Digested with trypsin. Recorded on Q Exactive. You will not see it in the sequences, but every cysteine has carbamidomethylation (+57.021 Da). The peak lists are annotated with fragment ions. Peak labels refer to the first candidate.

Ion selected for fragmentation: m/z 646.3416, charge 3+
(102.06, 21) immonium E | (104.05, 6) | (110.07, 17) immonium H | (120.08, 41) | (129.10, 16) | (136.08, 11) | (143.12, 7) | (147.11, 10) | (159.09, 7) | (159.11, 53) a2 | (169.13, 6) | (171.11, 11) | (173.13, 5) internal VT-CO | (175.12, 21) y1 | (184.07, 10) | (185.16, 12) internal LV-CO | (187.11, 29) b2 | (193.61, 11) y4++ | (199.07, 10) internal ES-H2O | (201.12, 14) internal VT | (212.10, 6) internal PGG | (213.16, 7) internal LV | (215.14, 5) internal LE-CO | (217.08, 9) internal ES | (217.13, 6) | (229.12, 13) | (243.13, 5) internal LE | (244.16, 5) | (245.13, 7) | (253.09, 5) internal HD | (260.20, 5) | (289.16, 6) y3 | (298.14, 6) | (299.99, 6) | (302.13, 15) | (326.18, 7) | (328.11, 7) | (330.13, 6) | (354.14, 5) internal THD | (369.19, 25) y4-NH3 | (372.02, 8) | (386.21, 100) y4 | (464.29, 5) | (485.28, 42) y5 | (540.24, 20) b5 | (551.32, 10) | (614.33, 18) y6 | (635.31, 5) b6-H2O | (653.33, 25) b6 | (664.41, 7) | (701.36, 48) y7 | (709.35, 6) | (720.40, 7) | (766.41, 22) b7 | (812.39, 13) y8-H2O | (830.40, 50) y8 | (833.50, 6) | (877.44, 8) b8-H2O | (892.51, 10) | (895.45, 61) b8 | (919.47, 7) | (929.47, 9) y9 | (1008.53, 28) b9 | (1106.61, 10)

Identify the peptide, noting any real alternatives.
{"SVTHDLLELVESEVPGGR": "90%"}

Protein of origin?
Epoxide hydrolase (NCU00350, Q7RZL5), residues 105 to 122.

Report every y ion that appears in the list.
y1, y3, y4, y5, y6, y7, y8 and y9.

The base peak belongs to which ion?
The ion observed at m/z 386.21 is y4. It represents the last 4 residues (PGGR), charge 1+.

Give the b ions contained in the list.
b2, b5, b6, b7, b8 and b9.